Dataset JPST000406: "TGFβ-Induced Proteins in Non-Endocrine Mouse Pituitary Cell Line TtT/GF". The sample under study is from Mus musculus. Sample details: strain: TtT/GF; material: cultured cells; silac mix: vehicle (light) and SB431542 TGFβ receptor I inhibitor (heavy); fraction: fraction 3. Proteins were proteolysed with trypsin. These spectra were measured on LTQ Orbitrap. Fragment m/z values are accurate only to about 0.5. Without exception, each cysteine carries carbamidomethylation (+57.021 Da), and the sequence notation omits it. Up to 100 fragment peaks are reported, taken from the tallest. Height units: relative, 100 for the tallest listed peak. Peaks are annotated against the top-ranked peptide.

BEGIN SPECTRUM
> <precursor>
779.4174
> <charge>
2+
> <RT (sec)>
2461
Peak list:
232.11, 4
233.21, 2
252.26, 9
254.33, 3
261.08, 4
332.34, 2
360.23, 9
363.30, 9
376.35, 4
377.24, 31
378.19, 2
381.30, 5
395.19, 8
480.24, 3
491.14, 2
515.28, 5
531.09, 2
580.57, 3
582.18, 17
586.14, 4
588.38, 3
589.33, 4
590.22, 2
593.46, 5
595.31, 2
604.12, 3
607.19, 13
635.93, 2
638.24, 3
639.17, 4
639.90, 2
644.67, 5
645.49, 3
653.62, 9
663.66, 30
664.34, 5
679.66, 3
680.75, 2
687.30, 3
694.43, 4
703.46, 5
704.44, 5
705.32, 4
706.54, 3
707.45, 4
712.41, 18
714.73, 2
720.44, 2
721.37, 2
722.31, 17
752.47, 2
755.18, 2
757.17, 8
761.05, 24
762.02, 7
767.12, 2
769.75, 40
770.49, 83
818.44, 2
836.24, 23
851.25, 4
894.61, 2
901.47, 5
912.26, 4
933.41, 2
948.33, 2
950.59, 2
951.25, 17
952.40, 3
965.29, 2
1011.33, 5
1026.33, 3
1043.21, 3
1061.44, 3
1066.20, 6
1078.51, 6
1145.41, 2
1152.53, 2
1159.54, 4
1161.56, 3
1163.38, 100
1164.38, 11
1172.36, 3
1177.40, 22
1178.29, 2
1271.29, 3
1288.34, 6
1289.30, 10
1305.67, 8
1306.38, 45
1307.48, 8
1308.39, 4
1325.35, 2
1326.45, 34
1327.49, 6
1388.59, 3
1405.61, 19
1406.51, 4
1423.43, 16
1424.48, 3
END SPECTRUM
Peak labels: y2 (252.26) | y4 (480.24) | y7 (836.24) | y8 (951.25) | y10 (1163.38) | y10^2 (582.18) | y11 (1326.45) | y11^2 (663.66) | y12 (1423.43) | y12^2 (712.41) | b2 (232.11) | b3 (395.19) | b5 (607.19) | b6 (722.31) | b7 (851.25) | b8 (965.29) | b9 (1078.51) | b10 (1177.40) | b11 (1306.38) | b11^2 (653.62) | b12 (1405.61) | y8-H2O (933.41) | y10-H2O (1145.41) | b8-NH3 (948.33) | b9-NH3 (1061.44) | b10-H2O (1159.54) | b11-H2O (1288.34) | b11-NH3 (1289.30) | b12-NH3 (1388.59) | prec-H2O^2 (770.49) | y8 isotope (952.40) | y10 isotope (1164.38) | b10 isotope (1178.29) | b11 isotope (1307.48) | y11 isotope (1327.49) | y12 isotope (1424.48)
Proposed sequence: K(+6)PYPDDENLVEVK(+6)
How sure: 99%
Modified residues: a heavy SILAC label on K1 and a heavy SILAC label on K13
Formula: C57[13C]12H108N16O24
Share of listed intensity explained: 64%
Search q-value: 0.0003
Observed mass: 1556.820 Da
Residues the ladder does not order: P4-D5